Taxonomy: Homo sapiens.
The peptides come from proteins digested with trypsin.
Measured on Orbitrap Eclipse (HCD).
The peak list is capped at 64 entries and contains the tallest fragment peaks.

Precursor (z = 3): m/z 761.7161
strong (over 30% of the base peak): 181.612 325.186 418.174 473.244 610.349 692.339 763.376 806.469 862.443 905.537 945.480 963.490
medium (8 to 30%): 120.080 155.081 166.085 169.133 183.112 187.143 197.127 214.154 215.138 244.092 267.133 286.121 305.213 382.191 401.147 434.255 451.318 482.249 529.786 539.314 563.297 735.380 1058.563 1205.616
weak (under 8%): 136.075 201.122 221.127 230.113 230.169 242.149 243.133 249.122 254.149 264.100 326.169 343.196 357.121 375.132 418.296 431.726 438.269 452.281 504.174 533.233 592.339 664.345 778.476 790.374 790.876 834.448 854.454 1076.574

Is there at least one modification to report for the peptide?
Yes, a TMTpro tag on the N-terminus.

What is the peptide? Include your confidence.
[+304.2071]-EEEAVTIEMNEPVQLTF [secure, 99%]

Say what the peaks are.
120.080,imm F
166.085,y1
249.122,y2-H2O
267.133,y2
305.213,intact tag
325.186,internal-PVQ
326.169,internal-EPV
343.196,internal-QLT
357.121,internal-EMN-H2O
375.132,internal-EMN
434.255,b1
438.269,internal-PVQL
504.174,internal-EMNE
539.314,internal-PVQLT
563.297,b2
664.345,a3
692.339,b3
735.380,a4
763.376,b4
834.448,a5
862.443,b5
945.480,b6-H2O
963.490,b6
1058.563,b7-H2O
1076.574,b7
1205.616,b8